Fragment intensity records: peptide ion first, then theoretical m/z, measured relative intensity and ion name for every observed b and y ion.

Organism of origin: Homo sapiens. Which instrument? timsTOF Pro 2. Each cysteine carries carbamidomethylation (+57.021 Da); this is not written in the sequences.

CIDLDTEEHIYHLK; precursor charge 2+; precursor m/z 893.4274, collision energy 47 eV
847.350  100% "b7+"
560.319  78% "y4+"
274.122  65% "b2+"
397.256  65% "y3+"
810.462  65% "y6+"
389.149  61% "b3+"
1169.595  53% "y9+"
1284.622  53% "y10+"
260.197  52% "y2+"
673.403  52% "y5+"
976.393  52% "b8+"
617.260  44% "b5+"
939.505  36% "y7+"
502.233  32% "b4+"
1068.547  30% "y8+"

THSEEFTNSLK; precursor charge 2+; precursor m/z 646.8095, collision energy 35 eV
584.231  100% "b5+"
709.388  87% "y6+"
1054.505  76% "y9+"
731.299  55% "b6+"
838.430  53% "y7+"
260.197  52% "y2+"
239.114  48% "b2+"
326.146  47% "b3+"
347.229  45% "y3+"
461.272  40% "y4+"
455.188  38% "b4+"
1191.564  38% "y10+"
946.390  34% "b8+"
562.320  34% "y5+"
1033.422  31% "b9+"
967.473  21% "y8+"
832.347  11% "b7+"

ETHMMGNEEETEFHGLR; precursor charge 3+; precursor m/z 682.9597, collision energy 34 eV
345.224  100% "y3+"
630.237  94% "b5+"
840.361  92% "y14++"
709.764  90% "b12++"
465.676  86% "b8++"
559.267  85% "y9++"
401.155  78% "b7++"
1059.387  77% "b9+"
774.841  76% "y13++"
482.283  74% "y4+"
288.203  60% "y2+"
680.810  60% "y11++"
499.197  56% "b4+"
629.352  53% "y5+"
801.302  50% "b7+"
430.225  48% "y7++"
988.485  48% "y8+"
758.394  42% "y6+"
1246.570  41% "y10+"
709.321  40% "y12++"
530.197  38% "b9++"
1418.520  33% "b12+"
930.344  33% "b8+"
1417.634  33% "y12+"
1117.527  32% "y9+"
594.718  27% "b10++"
859.442  25% "y7+"
687.259  21% "b6+"
1188.430  20% "b10+"
1289.477  15% "b11+"
623.789  5% "y10++"

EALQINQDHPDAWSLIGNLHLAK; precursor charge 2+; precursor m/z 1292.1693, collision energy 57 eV
669.357  100% "b6+"
581.377  76% "y5+"
1251.721  72% "y11+"
1261.581  72% "b11+"
752.441  68% "y7+"
1049.501  65% "b9+"
1065.641  53% "y10+"
1534.838  9% "y14+"

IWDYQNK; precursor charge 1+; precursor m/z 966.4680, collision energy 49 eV
578.261  100% "b4+"
415.198  80% "b3+"
552.278  54% "y4+"
667.305  47% "y5+"
706.320  41% "b5+"
853.384  20% "y6+"

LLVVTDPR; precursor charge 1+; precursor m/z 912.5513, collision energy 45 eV
272.172  100% "y2+"
587.315  73% "y5+"
326.244  73% "b3+"
425.312  56% "b4+"
738.440  56% "b7+"
387.199  39% "y3+"

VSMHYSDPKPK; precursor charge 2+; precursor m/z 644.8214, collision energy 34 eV
971.495  100% "y8+"
455.207  87% "b4+"
820.329  87% "b7+"
244.166  71% "y2+"
469.313  69% "y4+"
618.270  61% "b5+"
834.436  48% "y7+"
372.261  41% "y3+"
1045.477  30% "b9+"

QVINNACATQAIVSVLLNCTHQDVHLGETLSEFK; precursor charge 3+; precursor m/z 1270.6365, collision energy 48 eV
1263.636  100% "y22++"
228.134  78% "b2+"
1320.178  67% "y23++"
820.407  55% "y14++"
1160.595  52% "y10+"
640.341  52% "b6+"
724.388  52% "y6+"
950.947  49% "y16++"
1621.303  48% "y29++"
569.304  48% "b5+"
1355.697  48% "y24++"
800.372  45% "b7+"
910.452  45% "y8+"
1383.705  44% "b13+"
972.457  41% "b9+"
455.261  41% "b4+"
1276.123  33% "b23++"
510.256  30% "y4+"
1100.515  5% "b10+"
1171.552  5% "b11+"

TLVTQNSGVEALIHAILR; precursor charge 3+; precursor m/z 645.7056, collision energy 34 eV
696.902  100% "y13++"
835.551  96% "y7+"
722.467  77% "y6+"
609.383  75% "y5+"
1035.631  67% "y9+"
906.588  61% "y8+"
811.455  44% "y15++"
314.207  36% "b3+"
596.364  33% "y11++"
543.314  28% "b5+"
418.279  26% "y7++"
215.139  25% "b2+"
288.203  25% "y2+"
518.319  24% "y9++"
401.287  24% "y3+"
1191.721  24% "y11+"
760.931  22% "y14++"
1278.753  22% "y12+"
639.880  20% "y12++"
1134.699  20% "y10+"
900.479  18% "b9+"
415.255  18% "b4+"
860.989  16% "y16++"
472.324  16% "y4+"
453.798  15% "y8++"
567.853  15% "y10++"
657.357  12% "b6+"
1392.796  11% "y13+"
744.389  11% "b7+"

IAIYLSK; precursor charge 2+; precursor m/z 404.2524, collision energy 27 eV
234.145  100% "y2+"
510.292  77% "y4+"
694.413  75% "y6+"
623.376  49% "y5+"
347.229  37% "y3+"

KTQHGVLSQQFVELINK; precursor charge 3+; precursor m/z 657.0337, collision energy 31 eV
627.833  100% "b11++"
798.431  88% "b14++"
741.889  73% "b13++"
715.435  64% "y6+"
382.724  62% "b7++"
862.503  58% "y7+"
806.446  57% "y14++"
426.240  53% "b8++"
495.267  41% "b4+"
261.156  41% "y2+"
374.240  38% "y3+"
1107.591  36% "b10+"
490.270  31% "b9++"
651.357  31% "b6+"
764.441  30% "b7+"
979.532  30% "b9+"
552.289  21% "b5+"
554.299  20% "b10++"
990.562  16% "y8+"
487.324  16% "y4+"
851.473  15% "b8+"
1205.652  14% "y10+"
1118.620  11% "y9+"
616.366  9% "y5+"

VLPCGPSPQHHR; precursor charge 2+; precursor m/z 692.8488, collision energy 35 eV
674.348  100% "y5+"
761.380  89% "y6+"
858.433  80% "y7+"
915.454  26% "y8+"
624.317  23% "b6+"

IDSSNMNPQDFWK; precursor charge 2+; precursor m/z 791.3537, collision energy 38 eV
820.399  100% "y6+"
480.261  91% "y3+"
333.192  76% "y2+"
934.442  56% "y7+"
723.346  40% "y5+"
595.287  29% "y4+"
648.266  29% "b6+"
1179.525  29% "y9+"
762.309  27% "b7+"
1353.589  24% "y11+"
517.225  23% "b5+"